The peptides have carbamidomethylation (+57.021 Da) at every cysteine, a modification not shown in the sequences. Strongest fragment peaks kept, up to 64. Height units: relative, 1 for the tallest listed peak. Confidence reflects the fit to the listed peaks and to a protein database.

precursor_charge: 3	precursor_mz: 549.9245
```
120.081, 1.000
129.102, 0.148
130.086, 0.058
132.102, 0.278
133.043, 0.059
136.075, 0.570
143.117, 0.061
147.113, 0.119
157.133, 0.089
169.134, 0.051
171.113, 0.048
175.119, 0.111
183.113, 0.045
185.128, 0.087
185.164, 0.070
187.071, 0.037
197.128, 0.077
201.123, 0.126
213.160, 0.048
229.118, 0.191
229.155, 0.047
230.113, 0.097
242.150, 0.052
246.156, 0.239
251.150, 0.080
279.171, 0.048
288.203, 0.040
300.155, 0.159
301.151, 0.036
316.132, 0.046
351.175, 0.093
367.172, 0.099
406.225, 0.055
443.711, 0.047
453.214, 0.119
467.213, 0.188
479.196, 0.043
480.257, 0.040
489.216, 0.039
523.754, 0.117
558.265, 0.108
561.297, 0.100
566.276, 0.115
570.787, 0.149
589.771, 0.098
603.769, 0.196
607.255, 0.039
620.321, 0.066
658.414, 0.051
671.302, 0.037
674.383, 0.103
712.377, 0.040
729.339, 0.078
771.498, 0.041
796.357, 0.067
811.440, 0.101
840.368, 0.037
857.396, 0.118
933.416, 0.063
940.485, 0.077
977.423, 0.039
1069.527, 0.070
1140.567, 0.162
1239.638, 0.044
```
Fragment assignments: y1 132.10; y2 279.17; b2 230.11; b3 367.17; b4 480.26; b7 796.36; b8 933.42; b8 2+ 467.21; b9 2+ 523.75; b10 2+ 603.77; imm(F) 120.08; imm(C(cam)) 133.04; imm(Y) 136.08
Suggested sequence: TQHLSNDHICYFL, probability 0.99
Modifications: only the fixed ones; Error: +0.3 ppm; Matched intensity: 41%; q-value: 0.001; Observed mass: 1646.752 Da; Peptide ends: one end was not made by the enzyme; Stretches of unproven order: T1-Q2, S5-D7

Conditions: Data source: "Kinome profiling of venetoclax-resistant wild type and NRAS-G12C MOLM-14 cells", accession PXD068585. The sample was taken from Homo sapiens. The study asks how acute myeloid leukemia cells become resistant to venetoclax and gilteritinib, with RAS pathway stimulation as the suspected cause. Kinome profiling by multiplexed kinase inhibitor bead enrichment compared MOLM-14 cells with wild type or G12C-mutant NRAS, either treatment-naive or venetoclax resistant. The proteins were cleaved with trypsin. The instrument in this experiment was Q Exactive HF; ions were fragmented by HCD.